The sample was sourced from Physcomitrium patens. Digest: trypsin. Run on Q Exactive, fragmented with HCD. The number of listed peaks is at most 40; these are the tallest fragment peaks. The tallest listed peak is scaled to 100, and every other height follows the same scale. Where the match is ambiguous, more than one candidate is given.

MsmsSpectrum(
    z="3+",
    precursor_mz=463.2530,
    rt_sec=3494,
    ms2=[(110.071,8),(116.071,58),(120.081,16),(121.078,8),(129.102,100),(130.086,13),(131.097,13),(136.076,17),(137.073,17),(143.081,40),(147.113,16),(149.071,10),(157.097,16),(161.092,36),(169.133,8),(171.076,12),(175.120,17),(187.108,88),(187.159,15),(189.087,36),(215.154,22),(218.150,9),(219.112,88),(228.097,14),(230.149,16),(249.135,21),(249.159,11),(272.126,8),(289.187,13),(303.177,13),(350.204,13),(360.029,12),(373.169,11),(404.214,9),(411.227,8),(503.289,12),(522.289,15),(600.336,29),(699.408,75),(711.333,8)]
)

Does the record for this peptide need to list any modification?
No modifications to list.

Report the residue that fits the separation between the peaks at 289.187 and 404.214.
The distance between the peaks is 115.027, which fits the residue mass of aspartate (D), 115.027.

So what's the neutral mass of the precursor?
Neutral mass = 3 × (m/z − 1.00728) = 1386.737 Da.

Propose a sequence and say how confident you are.
STGVDTKPVVDAAK
Certainty: confident
Other candidates: none

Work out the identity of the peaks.
147.113: y1
218.150: y2
289.187: y3
404.214: y4
699.408: y7
350.204: y7^2+
522.289: y10^2+
600.336: y12^2+
189.087: b2
129.102: y1-H2O
130.086: y1-NH3
171.076: b2-H2O
228.097: b3-H2O
161.092: a2
272.126: int. GVD
373.169: int. TGVD
411.227: int. PVVD

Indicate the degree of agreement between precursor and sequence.
Calculated m/z: 463.2524; error: +1.2 ppm.